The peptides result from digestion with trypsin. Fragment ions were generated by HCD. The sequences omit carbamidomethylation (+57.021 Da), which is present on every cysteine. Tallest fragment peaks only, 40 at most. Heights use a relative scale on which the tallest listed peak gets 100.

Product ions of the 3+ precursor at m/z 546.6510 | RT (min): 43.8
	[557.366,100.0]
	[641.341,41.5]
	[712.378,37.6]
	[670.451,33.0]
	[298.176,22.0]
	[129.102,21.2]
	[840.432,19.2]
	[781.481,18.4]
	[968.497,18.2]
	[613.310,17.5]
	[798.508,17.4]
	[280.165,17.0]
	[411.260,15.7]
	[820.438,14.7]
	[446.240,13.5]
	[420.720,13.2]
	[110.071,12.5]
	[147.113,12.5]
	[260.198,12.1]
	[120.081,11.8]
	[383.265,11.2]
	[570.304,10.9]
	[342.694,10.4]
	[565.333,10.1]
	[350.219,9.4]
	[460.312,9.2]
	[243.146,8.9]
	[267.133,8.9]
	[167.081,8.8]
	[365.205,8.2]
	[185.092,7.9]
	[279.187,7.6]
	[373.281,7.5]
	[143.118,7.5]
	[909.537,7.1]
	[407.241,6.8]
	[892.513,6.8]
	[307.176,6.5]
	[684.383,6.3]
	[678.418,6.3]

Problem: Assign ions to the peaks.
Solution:
y1	147.113
y2	260.198
y3	373.281
y4	460.312
y5	557.366
y5^2	279.187
y6	670.451
y7	798.508
b3	350.219
b4	407.241
b5	570.304
b6	641.341
b7	712.378
b8	840.432
b8^2	420.720
b9	968.497
y1-H2O	129.102
y7-NH3	781.481
y8-NH3	909.537
a7	684.383
internal PS-H2O	167.081
internal PS	185.092
internal LPS-H2O	280.165
internal LPS	298.176
internal LPSL	411.260
immonium H	110.071

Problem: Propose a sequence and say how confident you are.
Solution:
#1 VLHGYAAQQLPSLLK | confident

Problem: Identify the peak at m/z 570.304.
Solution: Ion: b5. m/z: 570.304. Corresponds to the first 5 residues (VLHGY), charge 1+.

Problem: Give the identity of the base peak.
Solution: The ion at m/z 557.366 is y5, corresponding to the last 5 residues (PSLLK), charge 1+.

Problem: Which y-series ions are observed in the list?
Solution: y1, y2, y3, y4, y5, y6 and y7.

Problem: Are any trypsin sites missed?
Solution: No site was missed.